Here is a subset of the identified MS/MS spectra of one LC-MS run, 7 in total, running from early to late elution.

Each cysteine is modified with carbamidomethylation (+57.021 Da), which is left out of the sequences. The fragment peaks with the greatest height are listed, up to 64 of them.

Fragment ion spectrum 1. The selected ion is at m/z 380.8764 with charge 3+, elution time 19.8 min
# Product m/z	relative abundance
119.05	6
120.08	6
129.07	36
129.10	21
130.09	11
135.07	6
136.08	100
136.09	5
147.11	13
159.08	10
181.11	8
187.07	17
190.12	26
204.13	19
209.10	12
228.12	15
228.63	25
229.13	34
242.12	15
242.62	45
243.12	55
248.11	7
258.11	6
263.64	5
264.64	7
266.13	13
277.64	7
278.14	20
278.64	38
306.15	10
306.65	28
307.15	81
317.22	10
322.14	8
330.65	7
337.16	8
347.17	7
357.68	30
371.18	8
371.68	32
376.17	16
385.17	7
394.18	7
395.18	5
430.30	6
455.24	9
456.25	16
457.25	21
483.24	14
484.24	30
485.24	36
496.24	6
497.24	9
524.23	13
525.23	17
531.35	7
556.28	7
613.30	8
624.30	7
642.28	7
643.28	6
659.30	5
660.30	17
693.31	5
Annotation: y1+ (147.11) | y2+ (204.13) | y3+ (317.22) | y4+ (430.30) | y5+ (531.35) | b3+ (376.17) | y1-H2O+ (129.10) | y1-NH3+ (130.09) | b6-H2O+ (693.31) | imm Y (136.08)
Candidates, best first:
1. THHYATLLGK - fairly confident
Elemental formula: C52H81N15O14 | Theoretical neutral mass: 1139.6087 Da | Measured neutral mass: 1139.607 Da | Residues whose order the peaks leave open: T1-H3, Y4-A5

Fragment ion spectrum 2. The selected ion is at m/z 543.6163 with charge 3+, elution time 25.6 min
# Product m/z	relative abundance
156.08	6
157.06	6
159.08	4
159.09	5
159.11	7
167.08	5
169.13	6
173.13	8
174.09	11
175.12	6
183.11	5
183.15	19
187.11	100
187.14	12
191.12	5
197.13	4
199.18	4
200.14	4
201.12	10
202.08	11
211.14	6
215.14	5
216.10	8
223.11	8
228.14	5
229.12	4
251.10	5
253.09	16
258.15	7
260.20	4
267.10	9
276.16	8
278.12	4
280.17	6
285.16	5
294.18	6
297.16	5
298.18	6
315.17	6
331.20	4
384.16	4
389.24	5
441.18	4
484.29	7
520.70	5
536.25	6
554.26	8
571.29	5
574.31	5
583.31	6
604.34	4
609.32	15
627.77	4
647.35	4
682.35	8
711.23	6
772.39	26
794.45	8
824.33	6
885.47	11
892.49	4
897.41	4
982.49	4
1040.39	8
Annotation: y2+ (187.11) | b2+ (253.09) | b4+ (441.18) | b5+ (554.26) | b6+ (682.35) | b8+ (892.49) | b11++ (583.31) | b5-H2O+ (536.25) | b11-H2O++ (574.31) | internal PIS-H2O (280.17) | internal PIS (298.18)
Candidates, best first:
1. HDTSLKPISVSYNPA - confident
Elemental formula: C72H113N19O24 | Theoretical neutral mass: 1627.8206 Da | Measured neutral mass: 1627.827 Da | Residues whose order the peaks leave open: H1-D2, T3-S4, P7-I8, S9-S11, Y12-N13, P14-A15

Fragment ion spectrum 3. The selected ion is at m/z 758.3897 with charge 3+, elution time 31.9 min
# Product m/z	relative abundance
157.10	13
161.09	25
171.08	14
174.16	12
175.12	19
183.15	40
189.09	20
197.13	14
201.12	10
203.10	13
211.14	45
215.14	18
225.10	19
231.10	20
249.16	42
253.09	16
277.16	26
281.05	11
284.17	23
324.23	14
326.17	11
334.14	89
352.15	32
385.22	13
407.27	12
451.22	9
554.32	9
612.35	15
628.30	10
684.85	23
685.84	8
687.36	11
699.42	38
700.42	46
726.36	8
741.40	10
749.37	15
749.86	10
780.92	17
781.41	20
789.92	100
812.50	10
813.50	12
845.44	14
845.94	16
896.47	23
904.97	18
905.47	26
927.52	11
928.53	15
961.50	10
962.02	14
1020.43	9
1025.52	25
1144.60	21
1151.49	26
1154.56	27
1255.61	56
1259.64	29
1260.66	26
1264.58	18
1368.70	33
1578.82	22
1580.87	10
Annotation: y2+ (284.17) | y3+ (385.22) | y5+ (612.35) | y7+ (896.47) | y8+ (1025.52) | y9+ (1154.56) | y10+ (1255.61) | y10++ (628.30) | y11+ (1368.70) | y11++ (684.85) | y12++ (741.40) | y13+ (1578.82) | y13++ (789.92) | y15++ (904.97) | y16++ (961.50) | b2+ (189.09) | b3+ (352.15) | b8+ (905.47) | y13-H2O++ (780.92) | y13-NH3++ (781.41) | y14-H2O++ (845.44) | y14-NH3++ (845.94) | b2-H2O+ (171.08) | b3-H2O+ (334.14) | a2+ (161.09) | internal PI-CO (183.15) | internal LT-H2O (197.13) | internal TE-CO (203.10) | internal PI (211.14) | internal LT (215.14) | internal TE (231.10) | internal YL-CO (249.16) | internal YL (277.16) | internal PIL (324.23) | internal PILTE (554.32)
Candidates, best first:
1. STYLTEPILTEEHFNLTHK - confident
Elemental formula: C103H157N25O33 | Theoretical neutral mass: 2272.1376 Da | Measured neutral mass: 2272.147 Da | Residues whose order the peaks leave open: S1-T2, T5-E6, H13-F14, N15-L16, H18-K19

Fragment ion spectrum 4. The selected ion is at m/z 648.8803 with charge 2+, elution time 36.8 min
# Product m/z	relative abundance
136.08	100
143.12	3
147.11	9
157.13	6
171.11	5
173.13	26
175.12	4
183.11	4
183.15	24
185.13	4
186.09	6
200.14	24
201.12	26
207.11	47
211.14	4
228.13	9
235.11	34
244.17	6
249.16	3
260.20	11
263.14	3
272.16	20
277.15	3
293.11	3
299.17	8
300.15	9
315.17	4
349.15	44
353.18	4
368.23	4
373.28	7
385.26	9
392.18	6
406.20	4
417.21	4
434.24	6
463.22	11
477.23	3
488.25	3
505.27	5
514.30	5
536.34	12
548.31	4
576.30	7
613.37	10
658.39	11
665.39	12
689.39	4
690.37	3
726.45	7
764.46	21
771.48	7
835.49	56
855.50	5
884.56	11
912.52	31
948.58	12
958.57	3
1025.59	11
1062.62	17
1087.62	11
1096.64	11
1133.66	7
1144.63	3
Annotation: y1+ (175.12) | y3+ (385.26) | y4+ (514.30) | y5+ (613.37) | y6+ (726.45) | y7+ (855.50) | y9+ (1025.59) | y10+ (1096.64) | b2+ (201.12) | b3+ (272.16) | y3-NH3+ (368.23) | b2-H2O+ (183.11) | a2+ (173.13) | a3+ (244.17) | internal LGE (300.15)
Candidates, best first:
1. SLALGELVEPIR - confident
Elemental formula: C58H101N15O18 | Theoretical neutral mass: 1295.7449 Da | Measured neutral mass: 1295.746 Da | Residues whose order the peaks leave open: S1-L2, L4-G5, P10-I11

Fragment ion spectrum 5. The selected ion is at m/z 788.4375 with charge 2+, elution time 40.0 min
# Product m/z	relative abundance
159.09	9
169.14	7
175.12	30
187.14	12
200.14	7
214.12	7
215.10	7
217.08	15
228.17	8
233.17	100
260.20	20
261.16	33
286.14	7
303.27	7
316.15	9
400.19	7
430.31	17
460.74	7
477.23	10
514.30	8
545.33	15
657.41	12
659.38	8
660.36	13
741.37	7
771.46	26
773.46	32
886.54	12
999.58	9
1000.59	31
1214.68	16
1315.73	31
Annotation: y2+ (260.20) | y4+ (430.31) | y5+ (545.33) | y6+ (660.36) | y7+ (773.46) | y8+ (886.54) | y9+ (1000.59) | y11+ (1214.68) | y12+ (1315.73) | b2+ (261.16) | b4+ (477.23) | a2+ (233.17) | internal VN (214.12) | internal TD (217.08) | internal N(+0.98)GI (286.14)
Candidates, best first:
1. FITDVNILDN(+0.98)GIIK - confident
Elemental formula: C72H118N16O23 | Theoretical neutral mass: 1574.8556 Da | Measured neutral mass: 1574.860 Da | Residues whose order the peaks leave open: F1-I2, G11-I12, I13-K14

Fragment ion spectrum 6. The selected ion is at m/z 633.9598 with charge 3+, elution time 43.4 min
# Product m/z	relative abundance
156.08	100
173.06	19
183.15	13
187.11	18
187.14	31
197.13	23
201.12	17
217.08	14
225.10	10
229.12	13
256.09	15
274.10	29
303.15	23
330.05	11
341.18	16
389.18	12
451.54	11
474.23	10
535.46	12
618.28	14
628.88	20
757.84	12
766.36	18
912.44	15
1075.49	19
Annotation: y1+ (156.08) | y2+ (303.15) | y5+ (618.28) | y7+ (912.44) | y8+ (1075.49) | b2+ (173.06) | b3+ (274.10) | b3-H2O+ (256.09) | internal VS (187.11) | internal LD-CO (201.12) | internal DT (217.08) | internal SH (225.10) | internal LD (229.12)
Candidates, best first:
1. GDTLDVSHYFFSDLFH - fairly confident
Elemental formula: C89H118N20O27 | Theoretical neutral mass: 1898.8475 Da | Measured neutral mass: 1898.858 Da | Residues whose order the peaks leave open: G1-D2, L4-H8, S12-L14

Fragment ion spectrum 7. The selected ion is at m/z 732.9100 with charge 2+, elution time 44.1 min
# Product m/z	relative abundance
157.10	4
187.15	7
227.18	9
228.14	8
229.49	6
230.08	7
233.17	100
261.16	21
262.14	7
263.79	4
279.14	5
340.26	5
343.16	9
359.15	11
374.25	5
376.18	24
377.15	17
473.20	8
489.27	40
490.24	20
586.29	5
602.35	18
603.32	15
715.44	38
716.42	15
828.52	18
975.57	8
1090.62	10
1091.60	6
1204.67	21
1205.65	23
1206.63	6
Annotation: y2+ (262.14) | y3+ (376.18) | y4+ (489.27) | y5+ (602.35) | y6+ (715.44) | y7+ (828.52) | y8+ (975.57) | y9+ (1090.62) | y10+ (1204.67) | b2+ (261.16) | b4+ (490.24) | y3-NH3+ (359.15) | b4-NH3+ (473.20) | a2+ (233.17) | internal IL (227.18) | internal IN (228.14) | internal ND (230.08) | internal ILI (340.26) | internal IND (343.16) | internal FIL (374.25) | internal NDF (377.15)
Candidates, best first:
1. FINDFILILNDK - confident
Elemental formula: C70H109N15O19 | Theoretical neutral mass: 1463.8024 Da | Measured neutral mass: 1463.805 Da | Residues whose order the peaks leave open: F1-I2, D11-K12

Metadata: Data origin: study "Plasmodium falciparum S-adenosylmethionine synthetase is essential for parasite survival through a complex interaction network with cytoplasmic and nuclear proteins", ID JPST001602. Conditions of this sample: organism: Plasmodium falciparum; strain: NF54; extract: streptavidin pull-down of biotinylated proteins; method: nanoLC-MS/MS Orbitrap Exploris 480 DDA positive mode. The proteins were cleaved with trypsin. Ions fragmented via HCD.